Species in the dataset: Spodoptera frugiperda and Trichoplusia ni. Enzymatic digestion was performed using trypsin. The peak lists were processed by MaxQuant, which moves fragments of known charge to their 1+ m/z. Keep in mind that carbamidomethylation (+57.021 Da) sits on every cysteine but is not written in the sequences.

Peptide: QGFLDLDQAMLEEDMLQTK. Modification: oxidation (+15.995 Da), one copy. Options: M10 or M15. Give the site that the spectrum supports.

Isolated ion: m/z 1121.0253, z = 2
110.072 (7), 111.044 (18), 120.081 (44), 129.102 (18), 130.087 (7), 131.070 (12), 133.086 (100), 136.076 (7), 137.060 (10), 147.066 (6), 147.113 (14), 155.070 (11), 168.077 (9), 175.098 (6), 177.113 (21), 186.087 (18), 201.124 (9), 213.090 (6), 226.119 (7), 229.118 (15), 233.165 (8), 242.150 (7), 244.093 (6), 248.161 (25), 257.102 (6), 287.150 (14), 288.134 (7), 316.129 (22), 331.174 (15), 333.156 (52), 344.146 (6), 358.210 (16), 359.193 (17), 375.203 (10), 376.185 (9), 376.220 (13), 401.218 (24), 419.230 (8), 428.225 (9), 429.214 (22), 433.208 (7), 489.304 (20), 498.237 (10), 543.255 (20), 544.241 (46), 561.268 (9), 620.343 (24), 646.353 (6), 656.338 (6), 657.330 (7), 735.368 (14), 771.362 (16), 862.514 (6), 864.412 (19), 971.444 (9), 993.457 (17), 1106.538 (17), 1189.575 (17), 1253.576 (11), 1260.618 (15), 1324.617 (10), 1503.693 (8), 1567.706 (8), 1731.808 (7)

M10 is the site: QGFLDLDQAM[Oxidation]LEEDMLQTK. Checked against y5 at 620.343, y7 at 864.412 and y9 at 1106.538: M10 fits, no fit for M15.

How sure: 99%
Assignments: b3 (333.156), b5-NH3 (544.241), imm F (120.081), y2 (248.161), y5 (620.343), b3-NH3 (316.129), b4-NH3 (429.214), b5-H2O (543.255), y4 (489.304), y7 (864.412), b2 (186.087), y1-H2O (129.102), y10-CH4SO (1189.575), y9 (1106.538), y8 (993.457), y3-NH3 (359.193), b7-H2O (771.362), y3-H2O (358.210), int(LD) (229.118), y11-CH4SO (1260.618), y1 (147.113), y6 (735.368), y3 (376.220), y10 (1253.576), y11 (1324.617), b5 (561.268), b9-NH3 (971.444), b2-H2O (168.077), int(LD-CO) (201.124), int(FLD) (376.185), y13 (1567.706), y13-CH4SO (1503.693), y15-CH4SO (1731.808), int(LQ) (242.150), y1-NH3 (130.087), b6-NH3 (657.330), int(GFLD) (433.208), int(DLD) (344.146), b6-H2O (656.338), int(DQ) (244.093)